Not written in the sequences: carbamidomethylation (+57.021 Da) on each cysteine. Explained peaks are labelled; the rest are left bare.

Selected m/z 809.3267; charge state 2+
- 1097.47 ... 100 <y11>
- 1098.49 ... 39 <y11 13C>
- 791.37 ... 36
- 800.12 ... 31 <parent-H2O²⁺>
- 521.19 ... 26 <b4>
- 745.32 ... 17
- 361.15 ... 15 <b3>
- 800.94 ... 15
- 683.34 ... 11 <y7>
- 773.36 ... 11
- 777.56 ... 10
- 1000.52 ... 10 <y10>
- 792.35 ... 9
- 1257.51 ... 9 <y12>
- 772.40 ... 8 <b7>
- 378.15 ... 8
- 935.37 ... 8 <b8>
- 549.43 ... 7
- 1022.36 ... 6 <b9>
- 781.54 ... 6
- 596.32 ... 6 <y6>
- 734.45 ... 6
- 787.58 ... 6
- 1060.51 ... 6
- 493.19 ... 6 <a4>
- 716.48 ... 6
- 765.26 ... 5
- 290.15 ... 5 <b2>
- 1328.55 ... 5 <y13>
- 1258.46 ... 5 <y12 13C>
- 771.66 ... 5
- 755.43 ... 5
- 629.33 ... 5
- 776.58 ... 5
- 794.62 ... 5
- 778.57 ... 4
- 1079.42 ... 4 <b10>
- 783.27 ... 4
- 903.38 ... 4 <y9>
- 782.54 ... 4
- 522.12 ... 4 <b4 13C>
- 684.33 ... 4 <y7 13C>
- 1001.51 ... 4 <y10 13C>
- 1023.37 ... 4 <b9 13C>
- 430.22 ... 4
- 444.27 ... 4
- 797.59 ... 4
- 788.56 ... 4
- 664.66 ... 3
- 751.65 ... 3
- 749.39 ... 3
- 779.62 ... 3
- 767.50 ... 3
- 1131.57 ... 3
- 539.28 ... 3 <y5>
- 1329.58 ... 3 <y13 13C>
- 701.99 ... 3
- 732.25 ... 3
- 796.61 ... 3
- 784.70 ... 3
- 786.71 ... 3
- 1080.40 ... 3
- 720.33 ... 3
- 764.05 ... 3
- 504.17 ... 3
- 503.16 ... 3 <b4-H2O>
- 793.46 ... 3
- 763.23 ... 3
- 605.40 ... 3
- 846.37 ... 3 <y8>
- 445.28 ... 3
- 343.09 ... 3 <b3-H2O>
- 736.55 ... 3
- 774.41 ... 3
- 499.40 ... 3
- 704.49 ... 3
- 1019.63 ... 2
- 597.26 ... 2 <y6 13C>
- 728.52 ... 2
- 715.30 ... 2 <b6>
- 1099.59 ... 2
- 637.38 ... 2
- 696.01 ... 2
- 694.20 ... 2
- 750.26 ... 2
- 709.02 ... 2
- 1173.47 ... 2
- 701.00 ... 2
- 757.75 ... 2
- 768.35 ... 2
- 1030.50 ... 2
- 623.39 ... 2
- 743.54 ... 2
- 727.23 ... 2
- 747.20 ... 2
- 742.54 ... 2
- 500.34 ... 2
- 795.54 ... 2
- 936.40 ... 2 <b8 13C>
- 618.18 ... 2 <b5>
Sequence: CEACPPGYSGPTHQG (firm)
Modifications: only the fixed ones; Calculated mass: 1616.6348 Da; Mass error: +2.5 ppm; Share of listed intensity explained: 52%; Bonds covered: 9 of 14

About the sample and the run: Synthetic tryptic peptide pools, 1 h LC gradient, Orbitrap Fusion Lumos, DDA with HCD, ion trap CID, ETD fragmentation methods. Experimental condition: run type: standard; material: synthetic tryptic peptide pool. Fragmentation mode: CID. Fragments were measured at unit resolution, so match them within 0.5 m/z. The peptides are synthetic standards.